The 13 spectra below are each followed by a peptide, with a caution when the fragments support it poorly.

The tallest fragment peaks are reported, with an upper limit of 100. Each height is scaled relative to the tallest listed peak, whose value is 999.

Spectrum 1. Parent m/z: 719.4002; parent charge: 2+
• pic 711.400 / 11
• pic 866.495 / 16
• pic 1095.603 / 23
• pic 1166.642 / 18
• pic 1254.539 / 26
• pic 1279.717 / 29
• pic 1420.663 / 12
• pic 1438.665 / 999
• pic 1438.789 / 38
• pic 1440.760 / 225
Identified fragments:
- y11, 1279.72
- y9, 1095.60
- y10, 1166.64
- y7, 866.50
Possible identities:
* SALATQK(lac)YSVAVK (30%)
* SALATQKYSVAVK(lac) (10%)
* other (60%)
These differ only in where the modification sits.

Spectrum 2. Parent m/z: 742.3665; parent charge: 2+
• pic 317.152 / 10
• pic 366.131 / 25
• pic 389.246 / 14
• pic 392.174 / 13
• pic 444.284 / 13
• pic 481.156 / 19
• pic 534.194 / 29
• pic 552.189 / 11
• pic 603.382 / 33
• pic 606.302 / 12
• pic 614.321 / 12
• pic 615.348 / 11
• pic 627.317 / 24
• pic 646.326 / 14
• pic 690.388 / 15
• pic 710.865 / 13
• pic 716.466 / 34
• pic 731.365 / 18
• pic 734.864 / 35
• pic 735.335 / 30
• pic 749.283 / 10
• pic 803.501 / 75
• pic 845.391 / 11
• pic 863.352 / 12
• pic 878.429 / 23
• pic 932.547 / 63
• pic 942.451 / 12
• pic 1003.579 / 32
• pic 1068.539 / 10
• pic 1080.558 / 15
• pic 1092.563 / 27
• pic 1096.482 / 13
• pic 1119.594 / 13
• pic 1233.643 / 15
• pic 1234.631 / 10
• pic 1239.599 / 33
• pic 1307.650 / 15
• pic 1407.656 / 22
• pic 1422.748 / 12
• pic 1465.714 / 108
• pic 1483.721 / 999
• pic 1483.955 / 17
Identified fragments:
- prec, 1483.72
- y6, 803.50
- y7, 932.55
- y5, 716.47
- y4, 603.38
- y8, 1003.58
- b5-H2O, 534.19
- b3, 366.13
- b4, 481.16
- y10, 1233.64
- y3, 389.25
- b8-H2O, 863.35
- b5, 552.19
Possible identities:
* SYDDAESLK(hib)TLR (90%)

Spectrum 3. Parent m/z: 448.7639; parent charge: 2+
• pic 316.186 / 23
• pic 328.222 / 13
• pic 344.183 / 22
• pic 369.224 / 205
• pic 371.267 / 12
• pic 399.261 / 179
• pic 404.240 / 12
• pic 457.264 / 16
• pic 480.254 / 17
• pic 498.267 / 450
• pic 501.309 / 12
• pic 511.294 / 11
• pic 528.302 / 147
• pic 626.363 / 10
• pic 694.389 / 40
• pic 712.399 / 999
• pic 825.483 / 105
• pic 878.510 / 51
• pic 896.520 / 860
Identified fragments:
- y5, 712.40
- prec, 896.52
- y4, 498.27
- y3, 369.22
- b3, 399.26
- b4, 528.30
- y6, 825.48
- y5-H2O, 694.39
- K(hib)E-CO internal, 316.19
- K(hib)E internal, 344.18
- y4-H2O, 480.25
- LK(hib)E internal, 457.26
- LK(hib) internal, 328.22
- y6-H2O++, 404.24
- a3, 371.27
Possible identities:
* ALK(hib)EPPR (90%)

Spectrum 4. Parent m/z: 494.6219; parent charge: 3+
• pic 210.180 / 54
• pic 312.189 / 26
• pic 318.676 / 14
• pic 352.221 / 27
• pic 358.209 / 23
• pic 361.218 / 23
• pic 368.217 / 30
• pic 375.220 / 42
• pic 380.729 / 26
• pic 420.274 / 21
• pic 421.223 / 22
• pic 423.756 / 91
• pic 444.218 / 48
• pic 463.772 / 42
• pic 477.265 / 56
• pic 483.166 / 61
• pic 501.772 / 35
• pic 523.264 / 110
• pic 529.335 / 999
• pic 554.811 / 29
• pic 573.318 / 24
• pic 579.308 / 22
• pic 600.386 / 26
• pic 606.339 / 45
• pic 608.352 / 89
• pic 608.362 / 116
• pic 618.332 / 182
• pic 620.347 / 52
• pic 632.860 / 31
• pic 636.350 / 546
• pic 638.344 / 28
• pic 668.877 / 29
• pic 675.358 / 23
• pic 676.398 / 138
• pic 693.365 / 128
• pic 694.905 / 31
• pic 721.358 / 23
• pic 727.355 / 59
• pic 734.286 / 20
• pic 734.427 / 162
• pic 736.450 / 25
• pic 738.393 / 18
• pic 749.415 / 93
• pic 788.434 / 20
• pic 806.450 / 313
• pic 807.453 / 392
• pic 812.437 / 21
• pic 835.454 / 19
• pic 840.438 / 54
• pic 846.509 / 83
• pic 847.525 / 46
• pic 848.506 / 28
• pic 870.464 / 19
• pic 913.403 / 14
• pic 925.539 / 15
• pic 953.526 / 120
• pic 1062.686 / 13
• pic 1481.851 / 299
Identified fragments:
- y4, 529.34
- b6, 636.35
- b8, 806.45
- prec, 1481.85
- b6-H2O, 618.33
- y5, 676.40
- b9, 953.53
- b5, 523.26
- y7++, 423.76
- a6, 608.35
- y7, 846.51
- b9++, 477.27
- b7++, 375.22
- b11++, 632.86
- PK(hib) internal, 312.19
- b8-H2O, 788.43
- b6++, 318.68
Possible identities:
* LQHGSILGFPK(hib)AK (70%)
* LQHGSILGFPKAK(hib) (20%)
These differ only in where the modification sits.

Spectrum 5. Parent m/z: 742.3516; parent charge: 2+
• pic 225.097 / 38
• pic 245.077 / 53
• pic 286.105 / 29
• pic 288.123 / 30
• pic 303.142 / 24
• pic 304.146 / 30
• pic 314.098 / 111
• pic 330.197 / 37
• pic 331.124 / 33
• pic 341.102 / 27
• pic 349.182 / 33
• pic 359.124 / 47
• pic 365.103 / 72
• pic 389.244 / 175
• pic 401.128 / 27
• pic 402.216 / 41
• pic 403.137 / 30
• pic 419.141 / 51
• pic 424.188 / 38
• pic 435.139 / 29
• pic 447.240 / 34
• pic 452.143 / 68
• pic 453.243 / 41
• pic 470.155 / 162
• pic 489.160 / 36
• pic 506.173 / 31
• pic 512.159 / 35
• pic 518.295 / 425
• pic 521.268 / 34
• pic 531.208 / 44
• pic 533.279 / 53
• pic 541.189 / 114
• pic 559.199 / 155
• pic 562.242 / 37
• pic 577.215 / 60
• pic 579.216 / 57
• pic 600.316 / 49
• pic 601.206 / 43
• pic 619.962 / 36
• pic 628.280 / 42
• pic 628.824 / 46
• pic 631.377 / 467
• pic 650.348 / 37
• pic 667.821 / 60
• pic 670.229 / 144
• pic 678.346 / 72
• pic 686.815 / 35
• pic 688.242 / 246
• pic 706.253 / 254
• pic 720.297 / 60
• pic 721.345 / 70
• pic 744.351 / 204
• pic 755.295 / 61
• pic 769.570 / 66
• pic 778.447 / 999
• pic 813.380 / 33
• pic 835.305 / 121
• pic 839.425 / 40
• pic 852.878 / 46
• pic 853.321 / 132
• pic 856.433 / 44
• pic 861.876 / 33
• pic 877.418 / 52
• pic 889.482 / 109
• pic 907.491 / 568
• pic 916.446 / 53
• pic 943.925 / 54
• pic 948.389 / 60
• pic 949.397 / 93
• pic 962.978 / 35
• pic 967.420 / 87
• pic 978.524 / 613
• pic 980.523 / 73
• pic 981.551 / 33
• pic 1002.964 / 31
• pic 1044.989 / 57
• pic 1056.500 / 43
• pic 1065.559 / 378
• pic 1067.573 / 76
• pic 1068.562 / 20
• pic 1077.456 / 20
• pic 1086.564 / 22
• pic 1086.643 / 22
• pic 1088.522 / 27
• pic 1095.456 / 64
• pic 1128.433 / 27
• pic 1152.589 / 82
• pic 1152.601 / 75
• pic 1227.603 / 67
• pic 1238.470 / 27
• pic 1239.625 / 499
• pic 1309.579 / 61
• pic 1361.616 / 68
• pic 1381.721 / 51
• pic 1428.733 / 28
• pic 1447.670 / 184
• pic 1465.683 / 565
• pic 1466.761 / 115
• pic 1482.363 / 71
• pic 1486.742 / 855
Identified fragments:
- y5, 778.45
- y7, 978.52
- y6, 907.49
- y10, 1239.63
- y4, 631.38
- y3, 518.30
- y8, 1065.56
- b7, 706.25
- b7-H2O, 688.24
- b6-H2O, 559.20
- b8, 853.32
- b8-H2O, 835.31
- b3-H2O, 314.10
- y6-H2O, 889.48
- y9, 1152.59
- b10, 1095.46
- b11, 1309.58
- b6, 577.22
- b9-H2O, 948.39
- y8++, 533.28
- b2, 245.08
- b4, 419.14
- b5, 506.17
- b4-H2O, 401.13
Possible identities:
* EDSSSAEFLEK(hib)R (90%)

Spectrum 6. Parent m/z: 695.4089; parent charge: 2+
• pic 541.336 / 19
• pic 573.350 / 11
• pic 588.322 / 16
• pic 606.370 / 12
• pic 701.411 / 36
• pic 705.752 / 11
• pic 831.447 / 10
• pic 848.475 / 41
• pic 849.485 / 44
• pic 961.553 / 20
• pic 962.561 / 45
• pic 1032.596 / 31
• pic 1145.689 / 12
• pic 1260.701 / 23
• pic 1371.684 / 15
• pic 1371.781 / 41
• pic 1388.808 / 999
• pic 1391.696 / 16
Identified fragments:
- prec, 1388.81
- y7 13C, 962.56
- y6 13C, 849.49
- y6, 848.48
- y5, 701.41
- y8, 1032.60
- y10, 1260.70
- y7, 961.55
- b5, 541.34
- y4, 588.32
- y9, 1145.69
- y9++, 573.35
- y6-NH3, 831.45
Possible identities:
* KDLAIFLYHLR picked at isotope +1 (99%)

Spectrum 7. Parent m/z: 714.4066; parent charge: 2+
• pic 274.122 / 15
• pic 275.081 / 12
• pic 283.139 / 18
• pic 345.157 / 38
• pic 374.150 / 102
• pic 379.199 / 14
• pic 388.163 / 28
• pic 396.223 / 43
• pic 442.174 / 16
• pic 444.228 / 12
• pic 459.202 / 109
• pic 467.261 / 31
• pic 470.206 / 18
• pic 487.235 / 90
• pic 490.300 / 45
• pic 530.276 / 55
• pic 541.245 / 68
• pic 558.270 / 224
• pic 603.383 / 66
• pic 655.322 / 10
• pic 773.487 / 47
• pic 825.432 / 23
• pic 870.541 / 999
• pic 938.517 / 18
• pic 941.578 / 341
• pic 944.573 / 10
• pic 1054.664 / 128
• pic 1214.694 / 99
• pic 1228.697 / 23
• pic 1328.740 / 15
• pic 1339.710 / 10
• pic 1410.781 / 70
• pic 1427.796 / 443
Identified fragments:
- y7, 870.54
- y8, 941.58
- b5, 558.27
- y9, 1054.66
- NC(cam)LA internal, 459.20
- b3, 374.15
- y10, 1214.69
- b4, 487.24
- b5-NH3, 541.25
- y4, 603.38
- a5, 530.28
- y6, 773.49
- y3, 490.30
- C(cam)LA internal, 345.16
- NC(cam)L internal, 388.16
- b8, 825.43
- b9, 938.52
- b4-NH3, 470.21
- y11, 1328.74
- C(cam)L internal, 274.12
- NC(cam) internal, 275.08
- b6, 655.32
Possible identities:
* VNC(cam)LAPGLIK(hib)TR (90%)

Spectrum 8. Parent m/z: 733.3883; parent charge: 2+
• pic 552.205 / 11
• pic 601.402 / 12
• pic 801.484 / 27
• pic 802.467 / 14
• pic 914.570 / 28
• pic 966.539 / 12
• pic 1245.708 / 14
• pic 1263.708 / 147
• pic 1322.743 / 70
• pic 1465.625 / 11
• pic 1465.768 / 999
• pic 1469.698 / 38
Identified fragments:
- prec, 1465.77
- y10, 1263.71
- y7, 914.57
- y6, 801.48
- y10-H2O, 1245.71
- y4, 601.40
- b5, 552.21
Possible identities:
* SDPDHLAELVK(hib)R (35%)
* other (65%)

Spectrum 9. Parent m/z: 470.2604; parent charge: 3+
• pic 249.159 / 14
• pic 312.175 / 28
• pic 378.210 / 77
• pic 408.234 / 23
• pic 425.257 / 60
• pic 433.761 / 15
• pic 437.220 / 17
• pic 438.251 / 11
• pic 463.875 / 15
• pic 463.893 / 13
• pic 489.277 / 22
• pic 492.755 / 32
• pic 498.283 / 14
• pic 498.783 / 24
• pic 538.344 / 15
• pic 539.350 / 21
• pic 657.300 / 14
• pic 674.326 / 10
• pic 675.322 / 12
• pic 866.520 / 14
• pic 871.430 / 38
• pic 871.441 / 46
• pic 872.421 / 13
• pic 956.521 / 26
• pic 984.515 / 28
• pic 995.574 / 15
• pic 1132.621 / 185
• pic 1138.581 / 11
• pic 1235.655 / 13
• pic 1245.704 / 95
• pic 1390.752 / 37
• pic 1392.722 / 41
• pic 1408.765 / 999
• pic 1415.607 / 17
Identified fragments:
- prec, 1408.77
- y8, 1132.62
- y9, 1245.70
- y8+++, 378.21
- y3, 425.26
- b6, 871.43
- b7++, 492.76
- y2, 312.18
- b7, 984.52
- a7, 956.52
- y3-NH3, 408.23
- y7-H2O++, 489.28
- y6++, 433.76
- y4, 538.34
- y7, 995.57
- y7++, 498.28
- a2, 249.16
- y6, 866.52
- b5, 657.30
Possible identities:
* YLHENK(hib)IIHR (90%)

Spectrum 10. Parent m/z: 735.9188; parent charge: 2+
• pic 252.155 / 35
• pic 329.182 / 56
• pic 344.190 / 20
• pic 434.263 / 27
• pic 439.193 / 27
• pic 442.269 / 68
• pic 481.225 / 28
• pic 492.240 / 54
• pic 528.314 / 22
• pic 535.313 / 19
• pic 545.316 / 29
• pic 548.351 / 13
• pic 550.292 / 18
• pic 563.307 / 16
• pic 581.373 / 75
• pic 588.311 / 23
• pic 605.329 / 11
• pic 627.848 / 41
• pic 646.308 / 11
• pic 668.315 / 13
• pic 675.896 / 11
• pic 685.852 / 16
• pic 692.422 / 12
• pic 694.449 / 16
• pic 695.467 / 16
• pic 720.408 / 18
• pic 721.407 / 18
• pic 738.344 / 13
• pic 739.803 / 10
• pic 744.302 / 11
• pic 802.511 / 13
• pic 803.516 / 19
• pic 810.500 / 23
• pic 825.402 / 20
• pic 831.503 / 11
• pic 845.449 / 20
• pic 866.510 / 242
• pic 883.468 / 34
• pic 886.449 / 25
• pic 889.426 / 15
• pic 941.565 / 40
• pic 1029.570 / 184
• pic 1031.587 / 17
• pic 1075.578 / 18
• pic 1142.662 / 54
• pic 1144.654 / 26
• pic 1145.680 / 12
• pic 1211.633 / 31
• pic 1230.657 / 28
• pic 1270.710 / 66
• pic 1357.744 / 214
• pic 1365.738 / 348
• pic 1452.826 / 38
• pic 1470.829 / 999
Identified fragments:
- prec, 1470.83
- y7, 866.51
- y11, 1357.74
- y8, 1029.57
- y4, 581.37
- b4, 442.27
- y10, 1270.71
- b3, 329.18
- SQLY internal, 492.24
- y9, 1142.66
- b10, 1211.63
- b5-NH3, 588.31
- y5, 694.45
- LK(prop)HL internal, 548.35
- b5, 605.33
Possible identities:
* ISQLYGDLK(prop)HLK (85%)
* other (15%)

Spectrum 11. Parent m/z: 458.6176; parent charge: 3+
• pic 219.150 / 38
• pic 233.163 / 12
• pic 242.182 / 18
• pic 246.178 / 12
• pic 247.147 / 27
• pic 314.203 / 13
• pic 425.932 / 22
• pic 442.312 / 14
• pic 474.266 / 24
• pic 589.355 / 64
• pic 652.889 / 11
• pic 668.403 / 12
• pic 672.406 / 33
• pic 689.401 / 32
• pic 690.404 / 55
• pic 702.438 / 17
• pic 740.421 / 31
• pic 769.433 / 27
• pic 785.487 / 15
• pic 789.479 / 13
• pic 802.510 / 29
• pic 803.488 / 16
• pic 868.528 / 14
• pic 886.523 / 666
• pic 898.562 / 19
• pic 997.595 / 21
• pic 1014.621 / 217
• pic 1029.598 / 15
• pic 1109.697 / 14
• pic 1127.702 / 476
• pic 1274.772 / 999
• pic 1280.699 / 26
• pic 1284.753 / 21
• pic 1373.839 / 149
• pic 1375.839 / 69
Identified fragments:
- y10, 1274.77
- y7, 886.52
- y9, 1127.70
- y8, 1014.62
- prec, 1373.84
- y4, 589.36
- a2, 219.15
- b6, 672.41
- PSIK(hib)EV internal, 740.42
- b2, 247.15
- y8-NH3, 997.60
- y5, 702.44
- b7, 785.49
- y9-H2O, 1109.70
- y6, 789.48
- y2, 246.18
Possible identities:
* VFIKPSIK(hib)EVK (90%)

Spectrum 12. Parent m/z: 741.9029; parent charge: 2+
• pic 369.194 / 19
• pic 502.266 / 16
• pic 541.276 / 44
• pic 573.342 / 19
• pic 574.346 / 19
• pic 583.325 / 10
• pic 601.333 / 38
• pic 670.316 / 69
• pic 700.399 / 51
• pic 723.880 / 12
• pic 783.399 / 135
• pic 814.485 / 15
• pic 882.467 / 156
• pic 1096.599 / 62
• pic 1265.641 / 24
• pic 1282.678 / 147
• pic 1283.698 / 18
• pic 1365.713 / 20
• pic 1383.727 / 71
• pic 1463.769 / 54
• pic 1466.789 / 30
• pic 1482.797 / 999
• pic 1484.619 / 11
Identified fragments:
- prec, 1482.80
- y8, 882.47
- y10, 1282.68
- y7, 783.40
- y11, 1383.73
- y6, 670.32
- y9, 1096.60
- b5, 700.40
- y5, 541.28
- b4, 601.33
- y10-NH3, 1265.64
- y11-H2O, 1365.71
- b3-H2O, 369.19
- a4, 573.34
- TWK(hib) internal, 502.27
- b4-H2O, 583.33
Possible identities:
* VTWK(hib)VLEGHAEK (90%)

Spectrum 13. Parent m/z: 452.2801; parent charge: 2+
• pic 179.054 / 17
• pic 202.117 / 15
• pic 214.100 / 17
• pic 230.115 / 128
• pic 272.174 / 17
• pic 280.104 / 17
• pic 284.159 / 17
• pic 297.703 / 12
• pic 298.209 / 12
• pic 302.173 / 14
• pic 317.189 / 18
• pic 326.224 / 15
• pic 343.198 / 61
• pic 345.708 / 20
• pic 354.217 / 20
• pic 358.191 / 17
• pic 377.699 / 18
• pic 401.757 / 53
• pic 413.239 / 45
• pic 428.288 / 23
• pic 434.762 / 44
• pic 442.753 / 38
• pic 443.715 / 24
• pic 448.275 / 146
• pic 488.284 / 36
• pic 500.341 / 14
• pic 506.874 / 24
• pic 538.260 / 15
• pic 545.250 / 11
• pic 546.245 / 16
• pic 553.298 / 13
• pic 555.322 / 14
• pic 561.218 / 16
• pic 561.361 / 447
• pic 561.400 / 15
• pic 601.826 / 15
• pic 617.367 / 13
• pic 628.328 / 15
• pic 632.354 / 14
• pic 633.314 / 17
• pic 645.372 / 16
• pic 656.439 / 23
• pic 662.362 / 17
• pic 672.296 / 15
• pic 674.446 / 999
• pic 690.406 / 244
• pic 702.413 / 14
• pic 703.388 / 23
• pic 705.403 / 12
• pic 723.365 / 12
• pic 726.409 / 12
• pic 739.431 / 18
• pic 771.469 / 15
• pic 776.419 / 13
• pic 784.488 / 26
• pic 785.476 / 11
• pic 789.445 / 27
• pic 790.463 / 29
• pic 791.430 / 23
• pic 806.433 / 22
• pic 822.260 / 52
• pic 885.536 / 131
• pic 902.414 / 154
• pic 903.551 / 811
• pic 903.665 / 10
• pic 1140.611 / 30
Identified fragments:
- y5, 674.45
- prec, 903.55
- y4, 561.36
- y3, 448.28
- b2, 230.12
- b3, 343.20
- y6++, 401.76
- y6-H2O, 784.49
- y5-H2O, 656.44
- b6-H2O, 739.43
- SK(hib)-H2O internal, 284.16
- a2, 202.12
- SK(hib) internal, 302.17
- y6-NH3, 785.48
Possible identities:
* TQIISK(hib)K (80%)
* TQIISKK(hib) (10%)
These differ only in where the modification sits.

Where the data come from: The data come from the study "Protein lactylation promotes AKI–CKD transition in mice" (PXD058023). The sample originates from Mus musculus. The peptides come from proteins digested with trypsin. Data were collected on timsTOF Pro. Fragment m/z values are singly charged equivalents where a charge could be assigned, and as recorded otherwise.